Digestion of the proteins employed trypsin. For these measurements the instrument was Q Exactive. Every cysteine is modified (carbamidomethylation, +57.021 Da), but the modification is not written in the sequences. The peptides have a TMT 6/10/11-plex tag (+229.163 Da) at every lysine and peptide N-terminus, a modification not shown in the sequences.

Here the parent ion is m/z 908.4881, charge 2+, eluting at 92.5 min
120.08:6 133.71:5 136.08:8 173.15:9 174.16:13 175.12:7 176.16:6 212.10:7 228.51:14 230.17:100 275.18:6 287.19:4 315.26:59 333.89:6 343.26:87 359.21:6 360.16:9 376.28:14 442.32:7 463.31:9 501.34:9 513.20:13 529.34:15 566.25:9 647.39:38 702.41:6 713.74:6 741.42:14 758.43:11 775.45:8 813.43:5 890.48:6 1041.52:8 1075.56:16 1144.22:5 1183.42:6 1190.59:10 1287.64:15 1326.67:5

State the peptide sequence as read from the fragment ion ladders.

The precursor sits at m/z 908.4881 with charge 2+, so the neutral mass is 1814.962 Da.

y ladder from the C-terminus, baseline water + proton = 19.018:
y1 376.28: +357.26 = K(+229.16)
y2 463.31: +87.03 = S
y4 647.39: +184.08 = possibly P + S
y5 775.45: +128.06 = Q
y6 890.48: +115.03 = D
y8 1075.56: +185.08 = possibly A + N, or G + Q
y9 1190.59: +115.03 = perhaps D
y10 1287.64: +97.05 = P
From the end of the y ladder to the whole peptide (MH+): 528.33 = possibly L/I + W, after taking off the terminal +229.16

b ions: N-terminus first, starting mass one proton (1.007):
b1 343.26: +342.25 = L/I with the terminal +229.16
b2 529.34: +186.08 = W
b4 741.42: +212.08 = possibly D + P
b? 1041.52: +300.10 = a gap of unknown composition

These singly charged ions give only part of the sequence: LWP<gap 115.03><gap 185.08>DQ<gap 184.08>SK. Leu and Ile weigh the same, so both are written L.

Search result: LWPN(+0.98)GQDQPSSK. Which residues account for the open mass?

The gap of 115.03 is N(+0.98), calculated 115.027.
The gap of 185.08 is GQ, calculated 185.080.
The gap of 184.08 is PS, calculated 184.085.
Calculated mass 1814.957 Da; observed 1814.962 Da.

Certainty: 99%
Assigned peaks: y1 +K at 376.28, y2 +S at 463.31, y4 +PS at 647.39, y5 +Q at 775.45, y6 +D at 890.48, y8 +GQ at 1075.56, y9 +N(+0.98) at 1190.59, y10 +P at 1287.64, b1 +L at 343.26, b2 +W at 529.34, b4 +PN(+0.98) at 741.42, b7 +GQD at 1041.52, y5-NH3 at 758.43, a1 at 315.26, a2 at 501.34, int. PN(+0.98)GQD at 513.20, intact tag at 230.17